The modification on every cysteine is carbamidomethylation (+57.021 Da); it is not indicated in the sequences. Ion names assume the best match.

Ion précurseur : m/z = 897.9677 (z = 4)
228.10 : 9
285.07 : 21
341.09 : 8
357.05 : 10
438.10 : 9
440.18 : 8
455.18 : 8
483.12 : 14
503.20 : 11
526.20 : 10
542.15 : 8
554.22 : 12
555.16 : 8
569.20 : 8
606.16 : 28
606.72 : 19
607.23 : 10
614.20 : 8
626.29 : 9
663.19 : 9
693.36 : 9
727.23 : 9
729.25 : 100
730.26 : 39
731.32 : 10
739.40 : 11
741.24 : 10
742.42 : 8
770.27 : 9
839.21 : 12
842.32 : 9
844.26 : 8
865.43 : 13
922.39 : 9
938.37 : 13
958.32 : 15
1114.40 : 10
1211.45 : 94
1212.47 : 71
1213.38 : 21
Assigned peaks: 503.20 -> y4 | 729.25 -> y6 +PE | 844.26 -> y7 +D | 958.32 -> y8 +N | 1114.40 -> y10 +GV | 1211.45 -> y11 +P | 606.16 -> y11^2 | 285.07 -> b3 +VNA | 455.18 -> b5 +LG | 228.10 -> b5^2 | 554.22 -> b6 +V | 770.27 -> b8 +SE | 842.32 -> b17^2 | 357.05 -> y3-H2O | 614.20 -> y5-H2O | 438.10 -> b5-NH3 | 938.37 -> b10-H2O | 526.20 -> a6 | 730.26 -> y6 iso1 | 1212.47 -> y11 iso1
Peptide matches:
  VNALGVSESVVQSLGQDQILVQLPGVNDPEQAER [0.90]
Modified residues: none
Monoisotopic mass: 3587.8431 Da
Precursor mass error: -0.4 ppm
Bonds covered: 11 of 33
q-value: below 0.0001
Protein match: Protein translocase subunit SecD (secD, Q10UU4)
Residues: 68-101
Taxon: Trichodesmium erythraeum
Precursor neutral mass: 3587.842 Da
Stretches of unproven order: V1-A3, L4-G5, S7-E8, S9-D17, Q18-L23, G25-V26, P29-E30, Q31-R34

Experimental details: Sample: Trichodesmium erythraeum IMS101. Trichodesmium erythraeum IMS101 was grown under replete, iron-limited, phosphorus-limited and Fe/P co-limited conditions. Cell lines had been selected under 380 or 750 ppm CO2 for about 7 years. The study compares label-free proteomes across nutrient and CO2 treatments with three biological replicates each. Experimental condition: strain: IMS101. The proteins had been digested by trypsin. Measurements were performed with Orbitrap Fusion as the instrument. Fragment m/z values are accurate only to about 0.5.